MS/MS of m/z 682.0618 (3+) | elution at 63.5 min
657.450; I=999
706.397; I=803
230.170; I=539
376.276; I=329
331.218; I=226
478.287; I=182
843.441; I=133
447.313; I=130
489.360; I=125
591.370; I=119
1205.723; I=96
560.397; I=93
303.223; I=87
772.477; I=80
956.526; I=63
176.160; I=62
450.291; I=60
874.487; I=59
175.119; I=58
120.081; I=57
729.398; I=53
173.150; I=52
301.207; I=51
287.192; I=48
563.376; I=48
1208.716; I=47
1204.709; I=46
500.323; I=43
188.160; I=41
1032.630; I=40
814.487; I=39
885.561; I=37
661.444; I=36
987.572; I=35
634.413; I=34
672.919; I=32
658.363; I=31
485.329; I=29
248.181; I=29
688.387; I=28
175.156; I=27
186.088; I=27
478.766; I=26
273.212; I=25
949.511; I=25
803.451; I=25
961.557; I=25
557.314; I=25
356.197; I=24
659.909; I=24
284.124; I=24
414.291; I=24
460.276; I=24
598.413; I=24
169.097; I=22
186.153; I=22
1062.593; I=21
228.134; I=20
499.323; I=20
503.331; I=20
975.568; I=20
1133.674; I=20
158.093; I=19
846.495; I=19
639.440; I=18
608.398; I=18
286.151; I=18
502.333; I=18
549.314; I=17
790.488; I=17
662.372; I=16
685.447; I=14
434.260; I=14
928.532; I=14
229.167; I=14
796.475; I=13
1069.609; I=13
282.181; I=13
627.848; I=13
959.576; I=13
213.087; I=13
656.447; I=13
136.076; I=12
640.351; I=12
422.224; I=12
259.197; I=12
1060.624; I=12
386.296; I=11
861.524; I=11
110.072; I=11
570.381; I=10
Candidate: (tmt)-TPETANLINAETLAK(tmt) [99%]
Calculated monoisotopic mass: 2043.1618 Da
Bond coverage: 13 of 14
From protein: D-3-phosphoglycerate dehydrogenase (Synpcc7942_1501, Q31N38)
Position in protein: 221-235
Neutral mass: 2043.164 Da
Annotation:
- 376.276: y1
- 447.313: y2
- 560.397: y3
- 661.444: y4
- 790.488: y5
- 861.524: y6
- 975.568: y7
- 331.218: b1
- 557.314: b3
- 658.363: b4
- 729.398: b5
- 843.441: b6
- 956.526: b7
- 1069.609: b8
- 772.477: y5-H2O
- 640.351: b4-H2O
- 303.223: a1
- 928.532: a7
- 230.170: tag ion
Probable co-eluting peptide: (tmt)-AIALSEFVQR, 2+, precursor 681.90. Ions: y1 175.119, b2 414.291, b3 485.329, y4 549.314, b4 598.413, b5 685.447, b6 814.487, y8 949.511, b7 961.557, b8 1060.624, y9 1062.593

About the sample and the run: The biological material was derived from Synechococcus elongatus PCC 7942 = FACHB-805. The sample: strain: PCC 7942. The peptides come from proteins digested with trypsin. Analysis was carried out on Q Exactive HF.